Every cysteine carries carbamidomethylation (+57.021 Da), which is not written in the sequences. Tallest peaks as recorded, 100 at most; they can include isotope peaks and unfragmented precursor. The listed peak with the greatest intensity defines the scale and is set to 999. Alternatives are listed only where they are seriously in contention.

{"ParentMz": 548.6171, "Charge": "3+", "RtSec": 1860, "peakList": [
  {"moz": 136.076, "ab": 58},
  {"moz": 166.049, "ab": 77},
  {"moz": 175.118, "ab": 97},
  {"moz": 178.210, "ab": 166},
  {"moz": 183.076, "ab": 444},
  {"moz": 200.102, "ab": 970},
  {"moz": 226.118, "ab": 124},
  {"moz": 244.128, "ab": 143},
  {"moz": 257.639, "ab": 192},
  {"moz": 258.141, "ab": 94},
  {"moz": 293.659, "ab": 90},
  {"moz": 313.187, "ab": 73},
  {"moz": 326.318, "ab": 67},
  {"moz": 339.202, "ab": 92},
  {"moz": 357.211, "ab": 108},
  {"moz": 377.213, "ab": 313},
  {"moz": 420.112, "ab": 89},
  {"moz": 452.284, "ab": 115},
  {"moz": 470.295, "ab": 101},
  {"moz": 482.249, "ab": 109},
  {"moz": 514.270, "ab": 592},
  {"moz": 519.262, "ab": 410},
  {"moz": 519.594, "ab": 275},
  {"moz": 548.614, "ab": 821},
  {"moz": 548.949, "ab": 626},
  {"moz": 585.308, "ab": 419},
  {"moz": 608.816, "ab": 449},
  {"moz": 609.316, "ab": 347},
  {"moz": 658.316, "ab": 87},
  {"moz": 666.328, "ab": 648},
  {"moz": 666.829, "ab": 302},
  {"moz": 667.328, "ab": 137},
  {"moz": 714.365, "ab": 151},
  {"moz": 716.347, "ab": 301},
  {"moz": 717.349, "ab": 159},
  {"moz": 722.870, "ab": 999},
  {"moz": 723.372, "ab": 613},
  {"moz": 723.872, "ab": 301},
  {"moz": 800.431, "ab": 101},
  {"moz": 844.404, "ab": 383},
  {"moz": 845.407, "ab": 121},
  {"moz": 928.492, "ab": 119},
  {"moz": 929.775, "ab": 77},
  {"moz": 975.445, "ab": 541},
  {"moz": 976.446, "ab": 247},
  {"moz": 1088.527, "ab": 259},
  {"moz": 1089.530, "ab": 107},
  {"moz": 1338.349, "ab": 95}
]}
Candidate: AQIDKLMQMAHTTR
Conf.: firm, 99%
PTMs: none
Chemical formula: C68H118N22O21S2
Mass error: +0.7 ppm
Precursor neutral mass: 1642.829 Da
Fragment ions: y1 = 175.118; y3 = 377.213; y4 = 514.270; y4^2 = 257.639; y5 = 585.308; y6 = 716.347; y7 = 844.404; y8 = 975.445; y9 = 1088.527; y10^2 = 608.816; y11^2 = 666.328; y12^2 = 722.870; y12^3 = 482.249; b2 = 200.102; b3 = 313.187; b7 = 800.431; b8 = 928.492; b2-NH3 = 183.076; prec^3 = 548.614; DK internal = 244.128; IDK internal = 357.211; IDKL internal = 470.295; y4^2 13C = 258.141; prec^3 13C = 548.949; y10^2 13C = 609.316; y11^2 13C = 666.829; y11^2 13C2 = 667.328; y6 13C = 717.349; y12^2 13C = 723.372; y12^2 13C2 = 723.872; y7 13C = 845.407; y8 13C = 976.446; y9 13C = 1089.530

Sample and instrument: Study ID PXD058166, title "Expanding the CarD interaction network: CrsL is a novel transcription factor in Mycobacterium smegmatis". Species: Mycolicibacterium smegmatis. The peptides come from proteins digested with trypsin. Spectra from Orbitrap Fusion Lumos, fragmentation method HCD.